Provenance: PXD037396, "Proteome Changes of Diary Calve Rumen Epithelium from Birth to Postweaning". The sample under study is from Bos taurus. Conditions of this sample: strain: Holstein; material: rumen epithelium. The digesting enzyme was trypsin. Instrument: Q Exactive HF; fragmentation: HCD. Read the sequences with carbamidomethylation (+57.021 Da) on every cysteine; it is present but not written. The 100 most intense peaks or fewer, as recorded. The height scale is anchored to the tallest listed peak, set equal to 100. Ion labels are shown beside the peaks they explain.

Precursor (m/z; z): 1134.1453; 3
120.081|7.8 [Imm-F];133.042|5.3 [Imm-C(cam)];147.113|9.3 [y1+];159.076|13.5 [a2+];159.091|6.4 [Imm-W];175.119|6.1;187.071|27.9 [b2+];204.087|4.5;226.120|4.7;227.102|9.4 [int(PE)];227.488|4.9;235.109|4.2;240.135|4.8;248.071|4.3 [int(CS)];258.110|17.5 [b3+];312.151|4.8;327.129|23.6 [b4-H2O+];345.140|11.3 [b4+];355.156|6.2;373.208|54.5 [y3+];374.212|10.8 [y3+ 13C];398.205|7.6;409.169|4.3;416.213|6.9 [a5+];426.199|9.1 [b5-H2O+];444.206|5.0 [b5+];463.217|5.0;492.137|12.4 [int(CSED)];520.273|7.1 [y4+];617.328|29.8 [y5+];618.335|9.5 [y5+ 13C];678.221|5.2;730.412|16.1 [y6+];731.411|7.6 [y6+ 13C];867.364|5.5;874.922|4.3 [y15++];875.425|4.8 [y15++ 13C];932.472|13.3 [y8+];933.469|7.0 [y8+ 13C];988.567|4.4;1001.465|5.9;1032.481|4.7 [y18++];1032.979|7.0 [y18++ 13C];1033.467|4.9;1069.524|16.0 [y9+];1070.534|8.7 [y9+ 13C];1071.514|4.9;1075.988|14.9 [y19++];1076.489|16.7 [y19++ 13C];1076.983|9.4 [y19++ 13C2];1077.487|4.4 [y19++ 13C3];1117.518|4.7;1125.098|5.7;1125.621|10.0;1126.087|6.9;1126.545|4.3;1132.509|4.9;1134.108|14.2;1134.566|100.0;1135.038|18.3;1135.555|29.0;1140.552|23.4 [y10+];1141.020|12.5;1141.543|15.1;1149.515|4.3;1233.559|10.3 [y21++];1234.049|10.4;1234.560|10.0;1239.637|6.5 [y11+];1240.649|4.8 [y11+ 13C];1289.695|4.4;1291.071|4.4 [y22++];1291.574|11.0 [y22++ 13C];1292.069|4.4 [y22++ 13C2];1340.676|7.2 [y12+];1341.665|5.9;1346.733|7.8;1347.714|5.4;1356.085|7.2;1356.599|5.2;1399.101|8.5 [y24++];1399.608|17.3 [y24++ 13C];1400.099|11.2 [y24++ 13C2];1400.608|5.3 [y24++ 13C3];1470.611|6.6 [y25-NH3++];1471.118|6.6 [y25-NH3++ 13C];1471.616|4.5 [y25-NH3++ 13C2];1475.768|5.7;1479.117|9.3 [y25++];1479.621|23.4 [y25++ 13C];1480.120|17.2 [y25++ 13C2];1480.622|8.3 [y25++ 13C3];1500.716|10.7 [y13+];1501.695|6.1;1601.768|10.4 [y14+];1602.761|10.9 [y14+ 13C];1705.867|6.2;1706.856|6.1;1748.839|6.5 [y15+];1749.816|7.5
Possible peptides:
1) GEASVCSEDWESGEEFTCTVAHSDLPFPEK [very high]
Matched intensity: 61%; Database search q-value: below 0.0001; Measured neutral mass: 3399.414 Da